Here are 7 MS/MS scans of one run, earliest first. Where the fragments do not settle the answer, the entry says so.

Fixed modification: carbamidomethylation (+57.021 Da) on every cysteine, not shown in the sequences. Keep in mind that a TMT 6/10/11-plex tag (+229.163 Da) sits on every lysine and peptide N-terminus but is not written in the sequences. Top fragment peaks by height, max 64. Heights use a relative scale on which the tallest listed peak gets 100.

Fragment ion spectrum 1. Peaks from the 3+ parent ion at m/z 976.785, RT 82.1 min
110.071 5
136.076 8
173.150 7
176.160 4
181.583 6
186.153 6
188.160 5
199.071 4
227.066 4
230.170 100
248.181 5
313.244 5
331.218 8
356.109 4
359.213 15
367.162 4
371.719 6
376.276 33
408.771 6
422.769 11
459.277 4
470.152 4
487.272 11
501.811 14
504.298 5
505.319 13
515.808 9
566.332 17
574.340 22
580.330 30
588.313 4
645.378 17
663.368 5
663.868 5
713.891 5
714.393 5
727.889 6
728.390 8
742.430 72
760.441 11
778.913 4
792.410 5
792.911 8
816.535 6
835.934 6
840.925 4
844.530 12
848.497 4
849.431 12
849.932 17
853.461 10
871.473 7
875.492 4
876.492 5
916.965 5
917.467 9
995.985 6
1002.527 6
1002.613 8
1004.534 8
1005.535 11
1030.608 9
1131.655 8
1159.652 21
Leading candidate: EQKWEPS(ph)EENYEPAS(ph)EK picked at isotope +1 99%
Theoretical neutral mass: 2926.3284 Da; Bond coverage: 7 of 16; Protein match: Uncharacterized protein (PF3D7_0410900, Q9U0H9); Taxon: Plasmodium falciparum
Matched peaks:
110.071 5 ?
136.076 8 imm. Y
173.150 7 ?
176.160 4 ?
181.583 6 ?
186.153 6 ?
188.160 5 ?
199.071 4 ?
227.066 4 ?
230.170 100 tag ion
248.181 5 ?
313.244 5 ?
331.218 8 a1
356.109 4 ?
359.213 15 b1
367.162 4 ?
371.719 6 y5-H3PO4^2+
376.276 33 y1
408.771 6 ?
422.769 11 b3^2+
459.277 4 a2
470.152 4 ?
487.272 11 b2
501.811 14 ?
504.298 5 ?
505.319 13 y2
515.808 9 b4^2+
566.332 17 ?
574.340 22 y3-H3PO4
580.330 30 b5^2+
588.313 4 ?
645.378 17 y4-H3PO4
663.368 5 b7-H3PO4^2+
663.868 5 b7-H3PO4^2+ 13C
713.891 5 ?
714.393 5 ?
727.889 6 b8-H3PO4^2+
728.390 8 b8-H3PO4^2+ 13C
742.430 72 y5-H3PO4
760.441 11 ?
778.913 4 ?
792.410 5 b9-H3PO4^2+
792.911 8 b9-H3PO4^2+ 13C
816.535 6 a3
835.934 6 ?
840.925 4 ?
844.530 12 b3
848.497 4 ?
849.431 12 b10-H3PO4^2+
849.932 17 b10-H3PO4^2+ 13C
853.461 10 ?
871.473 7 y6-H3PO4
875.492 4 ?
876.492 5 ?
916.965 5 ?
917.467 9 ?
995.985 6 ?
1002.527 6 ?
1002.613 8 a4
1004.534 8 ?
1005.535 11 ?
1030.608 9 b4
1131.655 8 a5
1159.652 21 b5

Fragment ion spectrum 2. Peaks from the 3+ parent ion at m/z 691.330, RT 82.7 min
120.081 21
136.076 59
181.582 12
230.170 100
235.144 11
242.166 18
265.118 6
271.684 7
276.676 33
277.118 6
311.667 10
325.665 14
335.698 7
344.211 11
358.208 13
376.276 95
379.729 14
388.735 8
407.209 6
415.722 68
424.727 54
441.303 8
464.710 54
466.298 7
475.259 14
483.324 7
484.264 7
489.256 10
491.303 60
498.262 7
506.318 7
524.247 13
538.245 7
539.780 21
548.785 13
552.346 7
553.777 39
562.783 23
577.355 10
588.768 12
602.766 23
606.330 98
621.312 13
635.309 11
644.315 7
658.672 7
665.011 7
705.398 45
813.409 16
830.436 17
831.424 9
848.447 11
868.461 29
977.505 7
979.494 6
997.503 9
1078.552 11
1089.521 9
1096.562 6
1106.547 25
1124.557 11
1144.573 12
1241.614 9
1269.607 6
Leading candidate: PRS(ph)YDFEYVDDK 99%
Theoretical neutral mass: 2070.9705 Da; Bond coverage: 9 of 11; Protein match: Uncharacterized protein (PF3D7_1013200, Q8IJR3); Taxon: Plasmodium falciparum
Matched peaks:
120.081 21 imm. F
136.076 59 imm. Y
181.582 12 ?
230.170 100 tag ion
235.144 11 ?
242.166 18 b2^2+
265.118 6 ?
271.684 7 ?
276.676 33 b3-H3PO4^2+
277.118 6 int FE
311.667 10 ?
325.665 14 b3^2+
335.698 7 ?
344.211 11 ?
358.208 13 b4-H3PO4^2+
376.276 95 y1
379.729 14 ?
388.735 8 ?
407.209 6 ?
415.722 68 b5-H3PO4^2+
424.727 54 ?
441.303 8 ?
464.710 54 b5^2+
466.298 7 b2-NH3
475.259 14 ?
483.324 7 b2
484.264 7 ?
489.256 10 b6-H3PO4^2+
491.303 60 y2
498.262 7 ?
506.318 7 ?
524.247 13 ?
538.245 7 b6^2+
539.780 21 ?
548.785 13 ?
552.346 7 b3-H3PO4
553.777 39 b7-H3PO4^2+
562.783 23 ?
577.355 10 ?
588.768 12 ?
602.766 23 b7^2+
606.330 98 y3
621.312 13 ?
635.309 11 b8-H3PO4^2+
644.315 7 ?
658.672 7 p-H3PO4^3+
665.011 7 ?
705.398 45 y4
813.409 16 ?
830.436 17 b5-H3PO4
831.424 9 ?
848.447 11 ?
868.461 29 y5
977.505 7 b6-H3PO4
979.494 6 y6-H2O
997.503 9 y6
1078.552 11 ?
1089.521 9 ?
1096.562 6 ?
1106.547 25 b7-H3PO4
1124.557 11 ?
1144.573 12 y7
1241.614 9 ?
1269.607 6 b8-H3PO4

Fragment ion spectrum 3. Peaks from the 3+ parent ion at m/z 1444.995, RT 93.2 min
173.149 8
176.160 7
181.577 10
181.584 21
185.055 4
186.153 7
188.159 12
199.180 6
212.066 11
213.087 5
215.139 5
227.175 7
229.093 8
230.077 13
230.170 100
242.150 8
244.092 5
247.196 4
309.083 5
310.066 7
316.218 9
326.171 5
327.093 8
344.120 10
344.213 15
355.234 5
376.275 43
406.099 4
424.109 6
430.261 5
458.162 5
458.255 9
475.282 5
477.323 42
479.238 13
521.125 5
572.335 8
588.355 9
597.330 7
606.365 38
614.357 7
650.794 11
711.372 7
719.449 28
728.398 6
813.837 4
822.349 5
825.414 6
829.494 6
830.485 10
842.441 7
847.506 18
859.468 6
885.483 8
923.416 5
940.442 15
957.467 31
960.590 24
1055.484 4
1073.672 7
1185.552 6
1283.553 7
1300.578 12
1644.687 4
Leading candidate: NNRNNDNNDNNDNNDNNDNNDNEETLIIQIETK picked at isotope +1 75% / NNRNNDNNDNNDNNDNNDNNDN(deam)EETLIIQIETK 15%
Deamidation and a 13C precursor both add about 1 Da.
Protein match: Uncharacterized protein (PF3D7_0415700, Q8I1T0); Taxon: Plasmodium falciparum
Matched peaks, assuming the first:
173.149 8 ?
176.160 7 ?
181.577 10 ?
181.584 21 ?
185.055 4 ?
186.153 7 ?
188.159 12 ?
199.180 6 int LI-CO
212.066 11 ?
213.087 5 ?
215.139 5 int TL
227.175 7 int LI
229.093 8 int NN
230.077 13 int ND
230.170 100 tag ion
242.150 8 int IQ
244.092 5 int NE
247.196 4 ?
309.083 5 ?
310.066 7 ?
316.218 9 a1
326.171 5 ?
327.093 8 ?
344.120 10 int NND
344.213 15 b1
355.234 5 int IIQ
376.275 43 y1
406.099 4 ?
424.109 6 ?
430.261 5 a2
458.162 5 int NNDN
458.255 9 b2
475.282 5 ?
477.323 42 y2
479.238 13 b6^2+
521.125 5 ?
572.335 8 ?
588.355 9 y3-H2O
597.330 7 b3-NH3
606.365 38 y3
614.357 7 b3
650.794 11 b9^2+
711.372 7 b4-NH3
719.449 28 y4
728.398 6 b4
813.837 4 b12-NH3^2+
822.349 5 b12^2+
825.414 6 b5-NH3
829.494 6 y5-H2O
830.485 10 ?
842.441 7 b5
847.506 18 y5
859.468 6 ?
885.483 8 ?
923.416 5 ?
940.442 15 b6-NH3
957.467 31 b6
960.590 24 y6
1055.484 4 ?
1073.672 7 y7
1185.552 6 b8
1283.553 7 b9-NH3
1300.578 12 b9
1644.687 4 ?

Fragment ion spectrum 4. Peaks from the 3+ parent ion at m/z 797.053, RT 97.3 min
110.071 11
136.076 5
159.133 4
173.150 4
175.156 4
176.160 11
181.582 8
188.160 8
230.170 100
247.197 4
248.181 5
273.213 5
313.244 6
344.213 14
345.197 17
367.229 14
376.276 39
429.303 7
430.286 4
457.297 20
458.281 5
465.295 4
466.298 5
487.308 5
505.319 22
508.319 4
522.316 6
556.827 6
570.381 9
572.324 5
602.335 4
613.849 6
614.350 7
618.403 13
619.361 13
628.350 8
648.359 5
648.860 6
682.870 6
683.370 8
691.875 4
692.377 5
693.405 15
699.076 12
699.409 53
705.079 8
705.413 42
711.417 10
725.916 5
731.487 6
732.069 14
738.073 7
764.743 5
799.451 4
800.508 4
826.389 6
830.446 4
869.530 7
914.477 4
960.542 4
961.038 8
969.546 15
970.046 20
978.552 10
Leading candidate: DLNKNS(ph)NS(ph)S(ph)ILEK 99%
Theoretical neutral mass: 2388.1349 Da; Bond coverage: 9 of 12; Protein match: LEM3/CDC50 family protein, putative (PF3D7_0719500, A0A143ZVJ8); Taxon: Plasmodium falciparum
Matched peaks:
110.071 11 ?
136.076 5 ?
159.133 4 ?
173.150 4 ?
175.156 4 ?
176.160 11 ?
181.582 8 ?
188.160 8 ?
230.170 100 tag ion
247.197 4 ?
248.181 5 ?
273.213 5 ?
313.244 6 ?
344.213 14 ?
345.197 17 b1
367.229 14 ?
376.276 39 y1
429.303 7 ?
430.286 4 a2
457.297 20 ?
458.281 5 b2
465.295 4 b4^2+
466.298 5 ?
487.308 5 y2-H2O
505.319 22 y2
508.319 4 ?
522.316 6 b5^2+
556.827 6 b6-H3PO4^2+
570.381 9 ?
572.324 5 b3
602.335 4 ?
613.849 6 b7-H3PO4^2+
614.350 7 b7-H3PO4^2+ 13C
618.403 13 y3
619.361 13 ?
628.350 8 ?
648.359 5 ?
648.860 6 ?
682.870 6 ?
683.370 8 ?
691.875 4 ?
692.377 5 ?
693.405 15 ?
699.076 12 ?
699.409 53 ?
705.079 8 ?
705.413 42 ?
711.417 10 ?
725.916 5 ?
731.487 6 y4
732.069 14 ?
738.073 7 ?
764.743 5 ?
799.451 4 ?
800.508 4 y5-H3PO4
826.389 6 ?
830.446 4 ?
869.530 7 ?
914.477 4 ?
960.542 4 ?
961.038 8 ?
969.546 15 ?
970.046 20 ?
978.552 10 ?

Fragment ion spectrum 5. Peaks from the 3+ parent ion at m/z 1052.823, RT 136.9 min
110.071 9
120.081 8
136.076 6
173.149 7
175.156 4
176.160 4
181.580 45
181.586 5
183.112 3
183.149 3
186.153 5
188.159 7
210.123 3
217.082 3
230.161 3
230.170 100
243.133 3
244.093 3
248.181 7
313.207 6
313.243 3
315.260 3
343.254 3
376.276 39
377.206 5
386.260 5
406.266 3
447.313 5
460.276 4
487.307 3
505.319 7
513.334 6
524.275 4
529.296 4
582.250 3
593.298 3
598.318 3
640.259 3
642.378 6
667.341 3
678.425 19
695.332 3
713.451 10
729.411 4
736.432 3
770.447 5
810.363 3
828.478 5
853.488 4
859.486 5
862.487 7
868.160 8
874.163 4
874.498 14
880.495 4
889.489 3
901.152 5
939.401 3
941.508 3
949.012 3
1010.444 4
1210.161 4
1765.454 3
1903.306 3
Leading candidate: S(ph)NALDEACLELSEEVENDVSHEK picked at isotope +1 90%
Theoretical neutral mass: 3154.4419 Da; Bond coverage: 10 of 22; Protein match: Chromatin assembly factor 1 protein WD40 domain, putative (PF3D7_0110700, Q8I238); Taxon: Plasmodium falciparum
Matched peaks:
110.071 9 imm. H
120.081 8 ?
136.076 6 ?
173.149 7 ?
175.156 4 ?
176.160 4 ?
181.580 45 ?
181.586 5 ?
183.112 3 ?
183.149 3 ?
186.153 5 ?
188.159 7 ?
210.123 3 ?
217.082 3 ?
230.161 3 ?
230.170 100 tag ion
243.133 3 ?
244.093 3 ?
248.181 7 ?
313.207 6 ?
313.243 3 ?
315.260 3 ?
343.254 3 ?
376.276 39 y1
377.206 5 ?
386.260 5 ?
406.266 3 ?
447.313 5 ?
460.276 4 ?
487.307 3 y2-H2O
505.319 7 y2
513.334 6 ?
524.275 4 ?
529.296 4 ?
582.250 3 b3
593.298 3 ?
598.318 3 ?
640.259 3 ?
642.378 6 y3
667.341 3 a4
678.425 19 ?
695.332 3 b4
713.451 10 ?
729.411 4 y4
736.432 3 ?
770.447 5 ?
810.363 3 b5
828.478 5 y5
853.488 4 ?
859.486 5 ?
862.487 7 ?
868.160 8 ?
874.163 4 ?
874.498 14 ?
880.495 4 ?
889.489 3 ?
901.152 5 ?
939.401 3 b6
941.508 3 ?
949.012 3 ?
1010.444 4 b7
1210.161 4 ?
1765.454 3 ?
1903.306 3 ?

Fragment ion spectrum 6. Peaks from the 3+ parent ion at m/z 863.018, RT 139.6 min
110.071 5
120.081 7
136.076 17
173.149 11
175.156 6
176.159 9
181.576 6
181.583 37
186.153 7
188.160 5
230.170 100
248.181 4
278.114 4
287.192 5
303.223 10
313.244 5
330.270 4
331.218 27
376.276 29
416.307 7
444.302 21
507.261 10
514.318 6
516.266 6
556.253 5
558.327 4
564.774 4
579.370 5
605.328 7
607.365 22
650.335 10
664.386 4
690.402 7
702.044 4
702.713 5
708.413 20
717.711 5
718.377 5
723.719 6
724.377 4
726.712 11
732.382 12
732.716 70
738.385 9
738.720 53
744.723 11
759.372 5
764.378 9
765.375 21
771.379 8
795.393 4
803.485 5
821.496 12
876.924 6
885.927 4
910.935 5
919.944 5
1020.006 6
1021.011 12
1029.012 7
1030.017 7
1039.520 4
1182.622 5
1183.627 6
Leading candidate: TIYTLYT(ph)DS(ph)NS(ph)RCS(ph)K 55% / TIYTLY(ph)TDS(ph)NS(ph)RCS(ph)K 10% / TIYTLY(ph)T(ph)DSNS(ph)RCS(ph)K 10% / TIYTLY(ph)T(ph)DS(ph)NSRCS(ph)K 5%
The site of the modification is ambiguous.
Matched peaks, assuming the first:
110.071 5 ?
120.081 7 ?
136.076 17 imm. Y
173.149 11 ?
175.156 6 ?
176.159 9 ?
181.576 6 ?
181.583 37 ?
186.153 7 ?
188.160 5 ?
230.170 100 tag ion
248.181 4 ?
278.114 4 ?
287.192 5 ?
303.223 10 a1
313.244 5 ?
330.270 4 ?
331.218 27 b1
376.276 29 y1
416.307 7 a2
444.302 21 b2
507.261 10 ?
514.318 6 ?
516.266 6 ?
556.253 5 ?
558.327 4 ?
564.774 4 ?
579.370 5 a3
605.328 7 y3-H3PO4
607.365 22 b3
650.335 10 ?
664.386 4 ?
690.402 7 b4-H2O
702.044 4 ?
702.713 5 ?
708.413 20 b4
717.711 5 ?
718.377 5 ?
723.719 6 ?
724.377 4 ?
726.712 11 ?
732.382 12 ?
732.716 70 ?
738.385 9 ?
738.720 53 ?
744.723 11 ?
759.372 5 ?
764.378 9 ?
765.375 21 ?
771.379 8 ?
795.393 4 ?
803.485 5 b5-H2O
821.496 12 b5
876.924 6 ?
885.927 4 ?
910.935 5 ?
919.944 5 ?
1020.006 6 ?
1021.011 12 ?
1029.012 7 ?
1030.017 7 ?
1039.520 4 ?
1182.622 5 b8-H3PO4
1183.627 6 b8-H3PO4 13C

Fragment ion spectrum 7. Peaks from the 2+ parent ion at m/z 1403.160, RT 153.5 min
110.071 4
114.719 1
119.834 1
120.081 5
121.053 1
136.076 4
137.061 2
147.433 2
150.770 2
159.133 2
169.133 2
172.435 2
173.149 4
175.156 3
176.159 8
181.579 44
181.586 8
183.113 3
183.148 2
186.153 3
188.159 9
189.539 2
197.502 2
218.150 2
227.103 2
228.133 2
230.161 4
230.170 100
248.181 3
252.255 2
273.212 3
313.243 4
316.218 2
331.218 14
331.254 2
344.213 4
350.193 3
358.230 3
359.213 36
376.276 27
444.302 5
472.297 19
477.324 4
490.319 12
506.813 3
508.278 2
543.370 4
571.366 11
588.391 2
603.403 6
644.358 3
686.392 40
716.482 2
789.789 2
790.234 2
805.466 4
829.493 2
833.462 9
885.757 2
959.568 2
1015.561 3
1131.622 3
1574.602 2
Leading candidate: ELVDFLS(ph)EDSDN(deam)GDENLLNK 85%
Theoretical neutral mass: 2804.3047 Da; Bond coverage: 11 of 19; Protein match: Eukaryotic translation initiation factor 3 subunit B (PF3D7_0517700, Q8I3T1); Taxon: Plasmodium falciparum
Matched peaks:
110.071 4 ?
114.719 1 ?
119.834 1 ?
120.081 5 imm. F
121.053 1 ?
136.076 4 ?
137.061 2 ?
147.433 2 ?
150.770 2 ?
159.133 2 ?
169.133 2 ?
172.435 2 ?
173.149 4 ?
175.156 3 ?
176.159 8 ?
181.579 44 ?
181.586 8 ?
183.113 3 ?
183.148 2 ?
186.153 3 ?
188.159 9 ?
189.539 2 ?
197.502 2 ?
218.150 2 ?
227.103 2 ?
228.133 2 int NL
230.161 4 ?
230.170 100 tag ion
248.181 3 ?
252.255 2 ?
273.212 3 ?
313.243 4 ?
316.218 2 ?
331.218 14 a1
331.254 2 ?
344.213 4 ?
350.193 3 ?
358.230 3 ?
359.213 36 b1
376.276 27 y1
444.302 5 a2
472.297 19 b2
477.324 4 ?
490.319 12 y2
506.813 3 ?
508.278 2 ?
543.370 4 a3
571.366 11 b3
588.391 2 ?
603.403 6 y3
644.358 3 ?
686.392 40 b4
716.482 2 y4
789.789 2 ?
790.234 2 ?
805.466 4 a5
829.493 2 ?
833.462 9 b5
885.757 2 ?
959.568 2 y6
1015.561 3 b7-H3PO4
1131.622 3 y8
1574.602 2 ?

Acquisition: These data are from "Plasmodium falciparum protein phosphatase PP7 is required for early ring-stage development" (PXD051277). Organism: Plasmodium falciparum 3D7. Digest: trypsin. MS instrument: Orbitrap Eclipse | fragmentation: HCD.